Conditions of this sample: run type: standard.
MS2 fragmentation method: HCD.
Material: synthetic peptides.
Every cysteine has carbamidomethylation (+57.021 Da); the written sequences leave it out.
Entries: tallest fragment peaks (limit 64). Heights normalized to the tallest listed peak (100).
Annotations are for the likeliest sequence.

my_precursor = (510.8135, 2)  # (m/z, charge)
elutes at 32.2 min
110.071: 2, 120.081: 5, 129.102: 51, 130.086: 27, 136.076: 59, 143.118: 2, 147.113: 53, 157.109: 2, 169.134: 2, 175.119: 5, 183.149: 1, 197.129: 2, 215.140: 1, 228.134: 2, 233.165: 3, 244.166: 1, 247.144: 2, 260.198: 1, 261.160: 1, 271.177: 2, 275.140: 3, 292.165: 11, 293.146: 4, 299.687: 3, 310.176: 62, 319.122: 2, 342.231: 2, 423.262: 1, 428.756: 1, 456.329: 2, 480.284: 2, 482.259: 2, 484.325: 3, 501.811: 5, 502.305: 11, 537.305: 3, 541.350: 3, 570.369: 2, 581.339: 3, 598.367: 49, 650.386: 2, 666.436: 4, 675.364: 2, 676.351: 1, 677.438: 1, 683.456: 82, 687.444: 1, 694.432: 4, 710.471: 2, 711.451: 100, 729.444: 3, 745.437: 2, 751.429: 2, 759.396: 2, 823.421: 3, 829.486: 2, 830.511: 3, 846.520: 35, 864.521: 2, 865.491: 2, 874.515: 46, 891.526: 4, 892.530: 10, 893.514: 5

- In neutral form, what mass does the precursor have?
  1019.612 Da = 2 × (m/z − 1.00728).

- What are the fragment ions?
  711.45 (b7), 683.46 (a7), 310.18 (y2), 136.08 (immonium Y), 147.11 (y1), 129.10 (y1-H2O), 598.37 (b6), 874.52 (b8), 846.52 (a8), 130.09 (y1-NH3), 292.17 (y2-H2O), 502.31 (parent-NH3++), 501.81 (parent-H2O++), 293.15 (y2-NH3), 694.43 (b7-NH3), 541.35 (b5), 299.69 (b6++), 537.31 (y5), 581.34 (b6-NH3), 484.33 (b4), 271.18 (b5++), 197.13 (internal LT-H2O), 480.28 (y4), 864.52 (y8), 751.43 (y7), 650.39 (y6), 456.33 (a4), 570.37 (a6), 228.13 (internal LGG), 215.14 (internal LT), 423.26 (y3), 428.76 (b8-H2O++)

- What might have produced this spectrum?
    RLTLGGIYK (0.99)

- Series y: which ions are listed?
  y1, y2, y3, y4, y5, y6, y7 and y8.

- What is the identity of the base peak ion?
  That peak, m/z 711.451, is b7: the first 7 residues (RLTLGGI), charge 1+.